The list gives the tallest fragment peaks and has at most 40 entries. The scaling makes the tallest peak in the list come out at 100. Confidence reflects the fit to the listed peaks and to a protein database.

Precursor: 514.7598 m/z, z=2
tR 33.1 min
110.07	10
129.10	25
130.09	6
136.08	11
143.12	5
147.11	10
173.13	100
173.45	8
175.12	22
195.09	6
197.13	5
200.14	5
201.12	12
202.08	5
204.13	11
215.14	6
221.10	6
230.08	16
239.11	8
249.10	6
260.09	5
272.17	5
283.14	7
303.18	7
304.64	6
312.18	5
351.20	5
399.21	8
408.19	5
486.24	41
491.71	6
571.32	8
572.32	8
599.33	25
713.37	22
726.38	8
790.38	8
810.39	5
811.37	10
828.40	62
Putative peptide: SLDNISSHR - 0.99
Modified residues: none
Chemical formula: C41H69N15O16
Calculated mass: 1027.5047 Da
Cleavages seen: 7 of 8
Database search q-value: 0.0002
From protein: Outer membrane autotransporter barrel domain protein (HMPREF0397_1639, D5REK4)
Protein positions: 3123-3131
Organism: Fusobacterium nucleatum
Assignments:
110.07	10 = imm(H)
129.10	25 = none
130.09	6 = none
136.08	11 = none
143.12	5 = none
147.11	10 = none
173.13	100 = a2
173.45	8 = none
175.12	22 = y1
195.09	6 = none
197.13	5 = none
200.14	5 = none
201.12	12 = b2
202.08	5 = int(DN-CO)
204.13	11 = none
215.14	6 = none
221.10	6 = none
230.08	16 = int(DN)
239.11	8 = none
249.10	6 = none
260.09	5 = none
272.17	5 = none
283.14	7 = none
303.18	7 = none
304.64	6 = none
312.18	5 = y2
351.20	5 = none
399.21	8 = y3
408.19	5 = none
486.24	41 = y4
491.71	6 = none
571.32	8 = none
572.32	8 = none
599.33	25 = y5
713.37	22 = y6
726.38	8 = none
790.38	8 = none
810.39	5 = y7-H2O
811.37	10 = y7-NH3
828.40	62 = y7

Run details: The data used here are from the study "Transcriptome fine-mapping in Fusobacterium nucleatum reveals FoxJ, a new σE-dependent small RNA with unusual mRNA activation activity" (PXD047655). The sample under study is from Fusobacterium nucleatum subsp. nucleatum ATCC 23726. Conditions of this sample: strain: ATCC 23726; material: cells; genome: NZ_CP028109.1. Enzyme used for proteolysis: trypsin. Spectra from Orbitrap Fusion, fragmentation method HCD.